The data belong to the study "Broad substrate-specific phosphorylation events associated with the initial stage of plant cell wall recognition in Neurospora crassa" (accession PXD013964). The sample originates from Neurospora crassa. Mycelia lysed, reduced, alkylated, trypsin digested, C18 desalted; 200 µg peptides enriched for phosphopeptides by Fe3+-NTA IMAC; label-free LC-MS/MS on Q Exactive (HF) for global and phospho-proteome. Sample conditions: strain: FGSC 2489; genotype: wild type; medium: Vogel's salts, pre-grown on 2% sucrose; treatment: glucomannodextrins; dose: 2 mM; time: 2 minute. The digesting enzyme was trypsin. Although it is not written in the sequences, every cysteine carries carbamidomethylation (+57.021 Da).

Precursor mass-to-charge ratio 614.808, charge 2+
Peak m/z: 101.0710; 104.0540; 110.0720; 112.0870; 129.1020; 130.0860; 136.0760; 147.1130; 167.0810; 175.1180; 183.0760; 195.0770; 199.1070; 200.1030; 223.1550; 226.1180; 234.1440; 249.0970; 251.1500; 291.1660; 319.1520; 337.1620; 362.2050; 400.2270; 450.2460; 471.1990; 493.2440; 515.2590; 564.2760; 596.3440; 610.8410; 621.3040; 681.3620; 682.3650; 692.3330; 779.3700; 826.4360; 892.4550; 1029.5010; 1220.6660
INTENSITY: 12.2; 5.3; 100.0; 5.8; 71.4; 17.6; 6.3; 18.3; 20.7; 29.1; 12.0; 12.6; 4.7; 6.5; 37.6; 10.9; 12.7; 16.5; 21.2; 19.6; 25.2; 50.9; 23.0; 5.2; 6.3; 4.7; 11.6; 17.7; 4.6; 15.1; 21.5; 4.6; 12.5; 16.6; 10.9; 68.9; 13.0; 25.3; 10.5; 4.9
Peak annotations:
| m/z | ion |
|---|---|
| 147.11 | y1 |
| 234.14 | y2 |
| 291.17 | y3 |
| 362.21 | y4 |
| 493.24 | y5 |
| 564.28 | y6 |
| 621.30 | y7 |
| 692.33 | y8 |
| 779.37 | y9 |
| 892.46 | y10 |
| 1029.50 | y11 |
| 515.26 | y11++ |
| 200.10 | b2 |
| 337.16 | b3 |
| 450.25 | b4 |
| 129.10 | y1-H2O |
| 130.09 | y1-NH3 |
| 183.08 | b2-NH3 |
| 319.15 | b3-H2O |
| 223.16 | int HI-CO |
| 251.15 | int HI |
| 101.07 | immonium Q |
| 104.05 | immonium M |
| 110.07 | immonium H |
Assignment: AQHISAGAMAGSK
Certainty: very strong, 99%
Modifications: none; Matched intensity: 75%; Protein match: Thioesterase domain-containing protein (NCU00584, Q7SI66); Taxon: Neurospora crassa